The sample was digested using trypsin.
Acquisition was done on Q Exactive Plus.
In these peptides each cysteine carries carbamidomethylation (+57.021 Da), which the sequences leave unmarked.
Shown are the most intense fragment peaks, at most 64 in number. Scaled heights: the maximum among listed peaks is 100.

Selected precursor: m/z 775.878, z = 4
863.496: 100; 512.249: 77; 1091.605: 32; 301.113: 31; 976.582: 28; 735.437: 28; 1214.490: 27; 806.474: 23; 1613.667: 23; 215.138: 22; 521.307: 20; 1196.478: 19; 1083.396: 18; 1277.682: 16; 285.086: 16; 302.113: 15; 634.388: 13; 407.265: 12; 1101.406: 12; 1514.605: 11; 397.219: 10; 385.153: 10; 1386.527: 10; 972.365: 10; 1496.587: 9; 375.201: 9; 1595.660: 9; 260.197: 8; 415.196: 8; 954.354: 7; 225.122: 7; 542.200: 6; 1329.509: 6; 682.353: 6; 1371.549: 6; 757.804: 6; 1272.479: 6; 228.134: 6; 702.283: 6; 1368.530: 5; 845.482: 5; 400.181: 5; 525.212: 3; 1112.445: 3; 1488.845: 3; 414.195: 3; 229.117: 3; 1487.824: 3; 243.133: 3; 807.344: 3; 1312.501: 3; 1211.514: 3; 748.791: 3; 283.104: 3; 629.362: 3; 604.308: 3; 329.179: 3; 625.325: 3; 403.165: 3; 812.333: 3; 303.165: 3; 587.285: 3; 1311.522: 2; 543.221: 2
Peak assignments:
260.197  y2 +LK
407.265  y3 +F
521.307  y4 +N
634.388  y5 +L
735.437  y6 +T
806.474  y7 +A
863.496  y8 +G
976.582  y9 +L
1091.605  y10 +D
1277.682  y11 +W
1487.824  y13 +PL
243.133  b2 +EL
403.165  b3 +C
972.365  b8
1101.406  b9 +E
1214.490  b10 +L
1329.509  b11 +N(+0.98)
1386.527  b12 +G
1514.605  b13 +Q
757.804  b13++
1613.667  b14 +V
807.344  b14++
845.482  y8-H2O
225.122  b2-H2O
385.153  b3-H2O
543.221  b5-H2O
954.354  b8-H2O
1083.396  b9-H2O
542.200  b9-H2O++
1196.478  b10-H2O
1312.501  b11-NH3
1368.530  b12-H2O
1496.587  b13-H2O
748.791  b13-H2O++
1595.660  b14-H2O
215.138  a2
228.134  int QV
229.117  int LN(+0.98)
301.113  int N(+0.98)GQ
302.113  int WD
329.179  int TLN
375.201  int LNF
397.219  int PLW
400.181  int N(+0.98)GQV
414.195  int LN(+0.98)GQ
415.196  int LWD
512.249  int PLWD
682.353  int PLWDLG
Proposed peptides:
#1 ELCSACHNELN(+0.98)GQVPLWDLGATLNFLK | 98%
Mods: deamidation on N11 | Chemical formula: C136H210N36O43S2 | Bond coverage: 19 of 26 | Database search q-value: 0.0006 | Precursor neutral mass: 3099.483 Da | Order taken from the database: E1-L2, S4-N8, P15-L16, L26-K27